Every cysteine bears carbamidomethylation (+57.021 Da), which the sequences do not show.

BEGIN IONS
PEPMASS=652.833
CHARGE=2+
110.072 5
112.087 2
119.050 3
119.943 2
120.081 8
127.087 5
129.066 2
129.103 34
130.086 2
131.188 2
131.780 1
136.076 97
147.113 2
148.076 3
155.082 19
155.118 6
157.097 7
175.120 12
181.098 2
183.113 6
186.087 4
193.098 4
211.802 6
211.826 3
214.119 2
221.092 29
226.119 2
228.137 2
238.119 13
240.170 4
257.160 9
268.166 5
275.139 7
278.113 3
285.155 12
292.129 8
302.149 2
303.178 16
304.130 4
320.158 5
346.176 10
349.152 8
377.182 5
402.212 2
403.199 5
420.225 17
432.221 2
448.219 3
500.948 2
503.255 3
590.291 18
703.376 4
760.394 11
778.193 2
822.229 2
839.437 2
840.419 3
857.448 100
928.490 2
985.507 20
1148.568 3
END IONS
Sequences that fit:
#1 GVYGAPGISAEQR (prob. 0.99)
Modifications: none
Elemental formula: C56H89N17O19
Matched intensity: 76%
Protein: Probable extra-cytoplasmic solute receptor,putative component of transport system, tripartite tricarboxylate transport (TTT) family (H16_A3718, Q0K5E7)
Observed mass: 1303.651 Da
Order not shown by the fragments: G1-V2
Explained peaks: y8 at 857.448 | imm. Y at 136.076 | a2 at 129.103 | internal YG at 221.092 | y10 at 985.507 | internal PG at 155.082 | y5 at 590.291 | y8-H2O++ at 420.225 | y2 at 303.178 | y1 at 175.120 | y7 at 760.394 | internal YGA at 292.129 | b2 at 157.097 | internal PG-CO at 127.087 | b3 at 320.158 | b4 at 377.182 | internal PGI at 268.166 | y6 at 703.376 | internal YG-CO at 193.098 | y8-NH3 at 840.419 | y11 at 1148.568 | b5 at 448.219 | y4 at 503.255 | y3 at 432.221 | imm. R-NH3 at 112.087 | internal GAP at 226.119 | y8-H2O at 839.437 | y9 at 928.490 | b3-H2O at 302.149 | internal GA at 129.066

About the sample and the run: Sample: Cupriavidus necator H16. The sample: strain: Re2058/pCB113 (derived from H16); material: promoter pull-down eluate from crude protein extract; medium: mineral salts medium with canola oil and urea; treatment: promoter DNA pull-down. Proteolysis was carried out with trypsin. Note that the instrument was Q Exactive HF. Where isotope peaks gave a fragment's charge, it was converted to its singly charged m/z.